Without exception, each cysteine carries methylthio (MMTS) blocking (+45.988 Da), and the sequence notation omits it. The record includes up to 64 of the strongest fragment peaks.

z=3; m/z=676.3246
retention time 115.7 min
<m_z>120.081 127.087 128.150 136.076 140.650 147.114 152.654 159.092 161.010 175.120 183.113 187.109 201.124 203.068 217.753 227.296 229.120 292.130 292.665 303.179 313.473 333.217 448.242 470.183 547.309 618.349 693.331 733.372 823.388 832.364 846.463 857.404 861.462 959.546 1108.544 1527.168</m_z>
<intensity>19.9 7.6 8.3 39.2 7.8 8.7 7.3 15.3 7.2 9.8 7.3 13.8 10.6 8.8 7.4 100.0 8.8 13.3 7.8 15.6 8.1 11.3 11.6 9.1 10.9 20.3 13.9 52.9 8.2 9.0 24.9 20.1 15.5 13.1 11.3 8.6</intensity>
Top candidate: LSSWYQGPCLLDAVDSVK
Conf.: very strong
PTMs: only the fixed ones; Theoretical neutral mass: 2025.9540 Da; Error: -1.0 ppm; Matched intensity: 49%; Measured neutral mass: 2025.952 Da
Annotation:
136.076: imm. Y
147.114: y1
159.092: imm. W
183.113: b2-18
187.109: int. SV
201.124: b2
203.068: int. DS
229.120: int. LD
292.130: int. YQ
333.217: y3
448.242: y4
547.309: y5
618.349: y6
733.372: y7
846.463: y8
959.546: y9
1108.544: y10

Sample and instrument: Species: Arabidopsis thaliana. Sample conditions: strain: Col-0; material: seedlings, 7-day-old; extract: streptavidin pull-down of biotinylated proteins, on-bead trypsin digest. Digestion was done with trypsin. Acquisition details: instrument Orbitrap Exploris 480, fragmentation HCD.